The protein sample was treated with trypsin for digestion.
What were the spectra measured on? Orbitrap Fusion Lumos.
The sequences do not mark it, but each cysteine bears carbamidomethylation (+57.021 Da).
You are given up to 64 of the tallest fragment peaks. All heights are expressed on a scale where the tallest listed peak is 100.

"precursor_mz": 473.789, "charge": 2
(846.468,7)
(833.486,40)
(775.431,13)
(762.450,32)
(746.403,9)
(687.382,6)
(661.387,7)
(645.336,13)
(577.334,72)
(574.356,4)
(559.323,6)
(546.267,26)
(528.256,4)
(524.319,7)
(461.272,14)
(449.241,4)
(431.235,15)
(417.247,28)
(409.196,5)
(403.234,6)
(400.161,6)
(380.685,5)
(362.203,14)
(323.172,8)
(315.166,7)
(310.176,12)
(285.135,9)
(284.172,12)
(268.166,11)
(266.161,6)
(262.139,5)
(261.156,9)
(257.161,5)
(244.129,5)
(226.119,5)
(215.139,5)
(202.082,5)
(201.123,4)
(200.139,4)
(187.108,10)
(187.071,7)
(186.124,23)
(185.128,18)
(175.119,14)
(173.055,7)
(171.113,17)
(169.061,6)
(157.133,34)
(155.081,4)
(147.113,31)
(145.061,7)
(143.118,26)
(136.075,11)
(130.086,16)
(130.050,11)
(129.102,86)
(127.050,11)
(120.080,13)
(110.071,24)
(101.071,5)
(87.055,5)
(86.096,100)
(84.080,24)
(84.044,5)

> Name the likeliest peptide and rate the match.
IAGKPGLYK
Assignment confidence: very strong, 99%

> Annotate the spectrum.
84.08  K-NH3 immonium
86.10  L/I immonium
129.10  y1-H2O
130.09  y1-NH3
136.08  Y immonium
143.12  internal GL-CO
147.11  y1
155.08  internal PG
157.13  a2
171.11  internal GL
185.13  b2
186.12  internal GK
257.16  internal AGK
268.17  internal PGL
310.18  y2
417.25  y8²⁺
524.32  b6
577.33  y5
762.45  y7
833.49  y8

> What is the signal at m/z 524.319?
At m/z 524.319: b6, corresponding to the first 6 residues (IAGKPG), charge 1+.

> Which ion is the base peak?
For m/z 86.096, the assignment is L/I immonium: the immonium ion of leucine or isoleucine.

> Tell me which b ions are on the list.
b2 and b6.

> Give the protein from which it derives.
Uncharacterized protein (CTM50_11180, A0A2D3NDN2), residues 8 to 16 (other genes whose proteins hold it: 6).